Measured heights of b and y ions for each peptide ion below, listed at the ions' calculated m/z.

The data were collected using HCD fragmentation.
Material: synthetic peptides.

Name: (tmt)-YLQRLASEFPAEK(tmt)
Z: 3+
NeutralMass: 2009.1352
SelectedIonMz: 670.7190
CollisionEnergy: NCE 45
ms2:
  253.163: 3  # y2++
  337.208: 4  # y4++
  376.276: 100  # y1
  393.234: 60  # b1
  395.742: 14  # b4++
  452.284: 4  # b5++
  487.803: 5  # b6++
  505.318: 47  # y2
  506.318: 65  # b2
  531.319: 8  # b7++
  576.355: 45  # y3
  595.840: 28  # b8++
  634.376: 36  # b3
  669.374: 9  # b9++
  673.408: 68  # y4
  790.477: 9  # b4
  820.477: 12  # y5
  1036.551: 10  # y7
  1061.630: 5  # b7
  1107.588: 5  # y8
  1190.673: 20  # b8

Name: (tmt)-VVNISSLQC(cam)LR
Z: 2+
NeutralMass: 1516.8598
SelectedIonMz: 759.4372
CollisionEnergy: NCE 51
ms2:
  175.119: 66  # y1
  288.203: 11  # y2
  329.239: 100  # b1
  345.192: 4  # y5++
  428.307: 52  # b2
  448.234: 8  # y3
  542.350: 95  # b3
  576.292: 2  # y4
  655.434: 17  # b4
  689.376: 3  # y5
  742.466: 14  # b5
  776.408: 2  # y6
  829.498: 6  # b6
  863.440: 3  # y7

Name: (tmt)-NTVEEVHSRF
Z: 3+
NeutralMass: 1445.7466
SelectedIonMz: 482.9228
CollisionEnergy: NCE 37
ms2:
  166.086: 1  # y1
  273.643: 32  # y4++
  322.187: 4  # y2
  323.177: 6  # y5++
  344.213: 23  # b1
  409.219: 41  # y3
  445.261: 100  # b2
  544.329: 44  # b3
  546.278: 70  # y4
  645.347: 28  # y5
  673.372: 57  # b4
  774.389: 28  # y6
  802.414: 45  # b5
  901.483: 5  # b6
  903.432: 18  # y7
  1002.500: 1  # y8

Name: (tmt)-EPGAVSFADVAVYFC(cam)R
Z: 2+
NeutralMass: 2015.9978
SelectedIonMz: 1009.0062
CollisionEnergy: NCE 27
ms2:
  175.119: 12  # y1
  359.213: 100  # b1
  456.266: 3  # b2
  482.218: 3  # y3
  513.287: 2  # b3
  584.324: 10  # b4
  645.281: 7  # y4
  683.393: 14  # b5
  744.350: 4  # y5
  770.425: 4  # b6
  815.387: 5  # y6
  829.903: 30  # y15++
  914.455: 33  # y7
  988.530: 5  # b8
  1029.482: 6  # y8
  1100.519: 4  # y9
  1103.557: 16  # b9
  1202.625: 3  # b10
  1247.588: 3  # y10
  1273.663: 3  # b11
  1334.620: 10  # y11
  1372.731: 5  # b12
  1433.688: 5  # y12
  1658.800: 27  # y15

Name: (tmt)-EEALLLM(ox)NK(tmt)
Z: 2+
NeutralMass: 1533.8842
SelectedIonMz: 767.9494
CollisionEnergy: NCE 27
ms2:
  359.213: 42  # b1
  376.276: 35  # y1
  488.255: 68  # b2
  490.319: 43  # y2
  559.292: 53  # b3
  637.354: 37  # y3
  672.377: 85  # b4
  750.438: 45  # y4
  785.461: 100  # b5
  863.522: 31  # y5
  898.545: 54  # b6
  976.606: 13  # y6
  1045.580: 10  # b7
  1047.643: 16  # y7
  1159.623: 5  # b8
  1176.686: 12  # y8

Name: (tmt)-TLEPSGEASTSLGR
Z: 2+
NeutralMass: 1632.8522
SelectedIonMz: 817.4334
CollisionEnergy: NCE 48
ms2:
  175.119: 39  # y1
  232.140: 11  # y2
  331.218: 100  # b1
  345.224: 11  # y3
  432.257: 11  # y4
  444.302: 39  # b2
  533.304: 5  # y5
  573.345: 64  # b3
  620.336: 5  # y6
  670.397: 3  # b4
  691.373: 14  # y7
  757.429: 7  # b5
  814.451: 10  # b6
  877.437: 3  # y9
  943.493: 9  # b7
  964.469: 4  # y10
  1014.531: 3  # b8
  1061.522: 13  # y11
  1190.565: 1  # y12
  1303.649: 1  # y13

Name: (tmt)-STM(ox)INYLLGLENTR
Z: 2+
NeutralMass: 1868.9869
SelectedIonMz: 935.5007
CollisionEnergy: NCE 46
ms2:
  175.119: 100  # y1
  276.167: 28  # y2
  317.202: 79  # b1
  390.210: 43  # y3
  418.250: 90  # b2
  519.252: 12  # y4
  565.285: 23  # b3
  632.336: 9  # y5
  678.369: 8  # b4
  689.358: 26  # y6
  777.403: 5  # y13++
  792.412: 20  # b5
  802.442: 22  # y7
  915.526: 14  # y8
  955.476: 9  # b6
  1078.589: 9  # y9
  1192.632: 12  # y10
  1305.716: 7  # y11

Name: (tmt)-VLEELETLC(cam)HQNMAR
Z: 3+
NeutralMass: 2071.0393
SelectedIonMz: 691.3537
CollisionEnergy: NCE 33
ms2:
  175.119: 23  # y1
  246.156: 9  # y2
  329.239: 14  # b1
  377.197: 8  # y3
  378.682: 39  # y6++
  442.323: 13  # b2
  458.697: 32  # y7++
  491.239: 32  # y4
  515.240: 13  # y8++
  565.763: 27  # y9++
  571.365: 29  # b3
  619.298: 57  # y5
  630.285: 7  # y10++
  686.827: 7  # y11++
  700.408: 100  # b4
  727.382: 6  # b10++
  751.348: 2  # y12++
  756.357: 64  # y6
  791.411: 9  # b11++
  813.492: 49  # b5
  815.869: 1  # y13++
  848.432: 10  # b12++
  872.411: 4  # y14++
  913.953: 6  # b13++
  916.388: 65  # y7
  942.535: 46  # b6
  949.471: 4  # b14++
  1029.472: 20  # y8
  1043.582: 32  # b7
  1130.519: 19  # y9
  1156.666: 7  # b8
  1259.562: 7  # y10
  1316.697: 7  # b9
  1372.646: 2  # y11

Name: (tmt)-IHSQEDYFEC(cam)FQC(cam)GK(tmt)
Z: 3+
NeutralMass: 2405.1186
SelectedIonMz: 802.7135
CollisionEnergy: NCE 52
ms2:
  240.660: 37  # b2++
  284.176: 17  # b3++
  343.254: 100  # b1
  348.206: 19  # b4++
  376.276: 16  # y1
  412.727: 13  # b5++
  433.297: 36  # y2
  470.240: 25  # b6++
  480.313: 58  # b2
  567.345: 20  # b3
  593.328: 16  # y3
  695.404: 5  # b4
  721.386: 3  # y4
  824.446: 2  # b5
  939.473: 10  # b6

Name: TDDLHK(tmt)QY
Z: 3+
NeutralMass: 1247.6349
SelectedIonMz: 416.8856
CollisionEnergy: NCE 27
ms2:
  182.081: 19  # y1
  217.082: 10  # b2
  310.140: 4  # y2
  402.732: 27  # y4++
  459.274: 22  # y5++
  470.258: 8  # b6++
  516.787: 43  # y6++
  534.288: 5  # b7++
  574.301: 100  # y7++
  667.398: 26  # y3
  804.457: 9  # y4

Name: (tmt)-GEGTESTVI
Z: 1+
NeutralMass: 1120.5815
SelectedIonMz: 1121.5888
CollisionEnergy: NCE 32
ms2:
  231.170: 2  # y2
  287.192: 15  # b1
  416.234: 52  # b2
  473.256: 23  # b3
  574.303: 42  # b4
  703.346: 85  # b5
  790.378: 61  # b6
  891.426: 100  # b7
  990.494: 71  # b8

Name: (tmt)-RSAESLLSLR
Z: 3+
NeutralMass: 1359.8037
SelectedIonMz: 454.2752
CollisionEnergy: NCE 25
ms2:
  175.119: 80  # y1
  193.639: 12  # b1++
  237.155: 20  # b2++
  244.663: 7  # y4++
  272.674: 8  # b3++
  288.203: 6  # y2
  301.205: 3  # y5++
  337.195: 60  # b4++
  344.721: 1  # y6++
  375.235: 44  # y3
  380.711: 22  # b5++
  437.253: 36  # b6++
  488.319: 70  # y4
  493.795: 49  # b7++
  537.311: 100  # b8++
  593.853: 45  # b9++
  601.403: 21  # y5
  673.383: 2  # b4
  688.435: 43  # y6
  760.415: 3  # b5
  817.478: 5  # y7
  873.499: 5  # b6
  888.515: 13  # y8